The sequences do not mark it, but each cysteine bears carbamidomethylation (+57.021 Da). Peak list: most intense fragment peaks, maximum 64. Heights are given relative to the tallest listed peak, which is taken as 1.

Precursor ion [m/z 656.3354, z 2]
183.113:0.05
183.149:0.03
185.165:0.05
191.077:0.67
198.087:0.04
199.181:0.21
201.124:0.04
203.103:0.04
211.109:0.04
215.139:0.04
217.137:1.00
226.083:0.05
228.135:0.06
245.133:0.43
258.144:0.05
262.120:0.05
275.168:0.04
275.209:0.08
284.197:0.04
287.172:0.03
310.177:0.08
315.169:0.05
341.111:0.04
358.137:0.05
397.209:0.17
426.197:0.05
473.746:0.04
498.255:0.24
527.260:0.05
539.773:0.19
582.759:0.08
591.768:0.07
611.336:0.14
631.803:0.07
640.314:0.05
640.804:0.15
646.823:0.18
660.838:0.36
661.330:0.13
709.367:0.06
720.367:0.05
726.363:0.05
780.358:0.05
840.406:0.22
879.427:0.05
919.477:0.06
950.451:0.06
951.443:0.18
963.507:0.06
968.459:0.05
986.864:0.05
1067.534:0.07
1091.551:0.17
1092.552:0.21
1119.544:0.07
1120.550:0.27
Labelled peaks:
m/z 217.137: a2
m/z 245.133: b2
m/z 310.177: y2
m/z 358.137: internal QND
m/z 397.209: y3
m/z 498.255: y4
m/z 611.336: y5
m/z 726.363: y6
m/z 840.406: y7
m/z 950.451: y8-H2O
m/z 951.443: y8-NH3
m/z 968.459: y8
m/z 1067.534: y9
Proposed peptide: MLVQNDITSYK [confident, 99%]
PTMs: none; Theoretical neutral mass: 1310.6540 Da; Error: +1.7 ppm; Backbone bonds with an ion: 8 of 10; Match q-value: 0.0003; Source protein: Acyl-coenzyme A synthetase ACSM3, mitochondrial (ACSM3, Q53FZ2); Position in protein: 332-342; Protein's organism: Homo sapiens; Measured neutral mass: 1310.656 Da; Order taken from the database: M1-L2, Y10-K11

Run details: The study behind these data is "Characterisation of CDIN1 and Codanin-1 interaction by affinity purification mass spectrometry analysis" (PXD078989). Organism(s): Homo sapiens. Sample conditions: strain: HUDEP-2. The digest was prepared with trypsin. Acquisition: HCD on Q Exactive.